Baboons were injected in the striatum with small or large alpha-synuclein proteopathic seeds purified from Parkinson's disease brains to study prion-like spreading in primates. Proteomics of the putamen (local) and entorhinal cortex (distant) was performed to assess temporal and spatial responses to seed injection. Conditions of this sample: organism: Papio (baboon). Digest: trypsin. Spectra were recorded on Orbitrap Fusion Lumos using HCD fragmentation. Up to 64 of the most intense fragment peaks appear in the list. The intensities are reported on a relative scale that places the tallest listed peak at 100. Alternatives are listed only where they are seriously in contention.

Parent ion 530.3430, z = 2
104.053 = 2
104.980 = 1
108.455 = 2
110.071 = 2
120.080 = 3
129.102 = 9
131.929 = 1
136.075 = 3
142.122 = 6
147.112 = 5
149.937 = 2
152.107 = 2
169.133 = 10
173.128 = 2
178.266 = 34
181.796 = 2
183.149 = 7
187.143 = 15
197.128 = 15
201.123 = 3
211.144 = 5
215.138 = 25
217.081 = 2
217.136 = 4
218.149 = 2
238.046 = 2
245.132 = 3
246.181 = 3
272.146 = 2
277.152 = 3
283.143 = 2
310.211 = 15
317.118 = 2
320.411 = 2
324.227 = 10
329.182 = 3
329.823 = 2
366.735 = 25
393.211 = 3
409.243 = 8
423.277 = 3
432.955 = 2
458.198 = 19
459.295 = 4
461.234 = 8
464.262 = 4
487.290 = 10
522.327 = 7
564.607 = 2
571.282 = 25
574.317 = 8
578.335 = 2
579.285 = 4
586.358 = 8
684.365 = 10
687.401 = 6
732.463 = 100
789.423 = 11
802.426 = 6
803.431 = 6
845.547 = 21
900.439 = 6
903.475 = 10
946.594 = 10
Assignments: 129.102 is y1-H2O; 136.075 is immonium Y; 147.112 is y1; 183.149 is internal IP-CO; 187.143 is a2; 197.128 is b2-H2O; 211.144 is internal IP; 215.138 is b2; 246.181 is y2; 277.152 is internal LY; 310.211 is b3-H2O; 324.227 is internal IPI; 366.735 is y6 2+; 409.243 is y3; 423.277 is y7 2+; 487.290 is internal PILY; 522.327 is y4; 586.358 is internal PILYV; 732.463 is y6; 845.547 is y7; 946.594 is y8
ID: LTIPILYVK
Confidence in the match: 99%
Lower-ranked matches: none found
Modifications: none
Theoretical neutral mass: 1058.6740 Da
Precursor mass error: -2.4 ppm
Matched intensity: 56%
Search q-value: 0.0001
Protein match: [tau protein] kinase (GSK3A, A0A096N746)
Residues: 214-222
Residues whose order the peaks leave open: P4-I5